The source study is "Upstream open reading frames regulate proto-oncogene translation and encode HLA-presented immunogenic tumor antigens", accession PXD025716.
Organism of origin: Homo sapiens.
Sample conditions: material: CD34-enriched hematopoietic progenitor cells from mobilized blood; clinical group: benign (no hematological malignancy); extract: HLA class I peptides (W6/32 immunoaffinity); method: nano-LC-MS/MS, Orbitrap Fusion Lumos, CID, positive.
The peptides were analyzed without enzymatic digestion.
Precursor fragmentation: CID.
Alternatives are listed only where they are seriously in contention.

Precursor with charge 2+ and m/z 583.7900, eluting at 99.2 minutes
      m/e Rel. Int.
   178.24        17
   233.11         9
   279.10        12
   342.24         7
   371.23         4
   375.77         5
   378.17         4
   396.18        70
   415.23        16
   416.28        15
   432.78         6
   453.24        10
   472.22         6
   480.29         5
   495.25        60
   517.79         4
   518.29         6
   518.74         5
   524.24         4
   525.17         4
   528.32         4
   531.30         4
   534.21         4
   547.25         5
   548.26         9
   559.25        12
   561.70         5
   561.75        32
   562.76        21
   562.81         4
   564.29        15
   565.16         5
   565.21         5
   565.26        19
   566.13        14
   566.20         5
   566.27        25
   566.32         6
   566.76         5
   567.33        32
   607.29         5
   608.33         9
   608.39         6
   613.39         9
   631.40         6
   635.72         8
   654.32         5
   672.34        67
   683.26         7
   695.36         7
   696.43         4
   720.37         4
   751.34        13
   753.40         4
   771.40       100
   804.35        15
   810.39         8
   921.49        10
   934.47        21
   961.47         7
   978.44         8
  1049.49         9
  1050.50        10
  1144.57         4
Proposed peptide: GLWDSLVYDV
Match confidence: 0.99
Alternatives: nothing close
Mods: none | Theoretical neutral mass: 1165.5655 Da | Share of listed intensity explained: 49% | Backbone bonds with an ion: 7 of 9 | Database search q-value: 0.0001
Assigned peaks:
y2 233.11
internal YD 279.10
y3-H2O 378.17
y3 396.18
b4 472.22
y4 495.25
b5 559.25
y5 608.33
b6-H2O 654.32
b6 672.34
y6 695.36
b7-H2O 753.40
b7 771.40
y7 810.39
b8 934.47
b9 1049.49
b9+i 1050.50